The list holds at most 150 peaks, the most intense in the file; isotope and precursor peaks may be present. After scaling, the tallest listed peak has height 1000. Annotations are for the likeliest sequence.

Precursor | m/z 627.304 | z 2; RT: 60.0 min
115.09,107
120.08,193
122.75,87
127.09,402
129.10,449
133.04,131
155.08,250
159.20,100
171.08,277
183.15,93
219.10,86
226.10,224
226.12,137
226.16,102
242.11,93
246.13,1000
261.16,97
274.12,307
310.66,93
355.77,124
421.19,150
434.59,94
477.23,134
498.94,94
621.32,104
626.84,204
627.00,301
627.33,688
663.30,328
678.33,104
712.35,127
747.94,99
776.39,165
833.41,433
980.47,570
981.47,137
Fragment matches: 120.08: Imm-F, 129.10: y1-18, 133.04: a1, 246.13: a2, 261.16: y2, 274.12: b2, 421.19: b3, 477.23: y4, 663.30: y6, 776.39: y7, 833.41: y8, 980.47: y9, 981.47: y9 13C
Possible identities:
- C(cam)LFGLGESENK, strong, 90%
Modified residues: carbamidomethylation on C1 | Formula: C53H84N14O19S | Residues whose order the peaks leave open: C1-L2, G6-E7, S8-E9, N10-K11

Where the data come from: The study's record names Anolis carolinensis and Pogona vitticeps. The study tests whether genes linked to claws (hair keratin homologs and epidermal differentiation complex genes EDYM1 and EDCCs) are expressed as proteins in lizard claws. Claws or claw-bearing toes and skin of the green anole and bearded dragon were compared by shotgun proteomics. Tissue lysed in urea/thiourea/CHAPSO/DTT at 70 °C, homogenized, reduced, alkylated, SP3 bead cleanup, trypsin/LysC digestion, SPE; nano-LC Ultimate 3000 with Orbitrap Exploris 480 and FAIMS. Sample details: material: back skin. Protein cleavage by trypsin. These are HCD spectra acquired on Orbitrap Exploris 480.